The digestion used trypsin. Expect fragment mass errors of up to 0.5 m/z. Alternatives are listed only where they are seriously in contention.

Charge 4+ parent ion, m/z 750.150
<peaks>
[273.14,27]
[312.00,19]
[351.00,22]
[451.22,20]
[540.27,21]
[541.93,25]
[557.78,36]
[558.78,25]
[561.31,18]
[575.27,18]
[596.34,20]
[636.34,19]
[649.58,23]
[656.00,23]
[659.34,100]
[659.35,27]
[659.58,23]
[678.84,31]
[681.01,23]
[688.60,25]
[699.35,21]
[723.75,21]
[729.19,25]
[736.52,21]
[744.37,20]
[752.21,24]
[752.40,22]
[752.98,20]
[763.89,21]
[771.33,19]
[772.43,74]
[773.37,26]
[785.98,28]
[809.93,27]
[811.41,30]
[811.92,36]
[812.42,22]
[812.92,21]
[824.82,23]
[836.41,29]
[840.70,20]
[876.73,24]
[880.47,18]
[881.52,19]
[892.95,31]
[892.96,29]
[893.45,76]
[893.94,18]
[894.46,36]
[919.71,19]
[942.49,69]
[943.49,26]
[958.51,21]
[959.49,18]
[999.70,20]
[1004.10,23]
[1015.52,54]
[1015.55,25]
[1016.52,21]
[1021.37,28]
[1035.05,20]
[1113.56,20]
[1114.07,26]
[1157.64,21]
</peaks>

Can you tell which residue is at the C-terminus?
R, that is, arginine.

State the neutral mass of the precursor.
Multiplying (m/z − 1.00728) by 4 gives a neutral mass of 2996.571 Da.

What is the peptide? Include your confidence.
  TFQDDKRLYIVLEYVVGGELFSHLR | 99%

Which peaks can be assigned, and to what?
- 451.22: y7^2
- 557.78: y10^2
- 659.34: y5
- 772.43: y6
- 773.37: y6 iso1
- 809.93: y14^2
- 811.92: b13^2
- 893.45: b14^2
- 942.49: b15^2
- 958.51: y8
- 1015.52: y9
- 1114.07: b19^2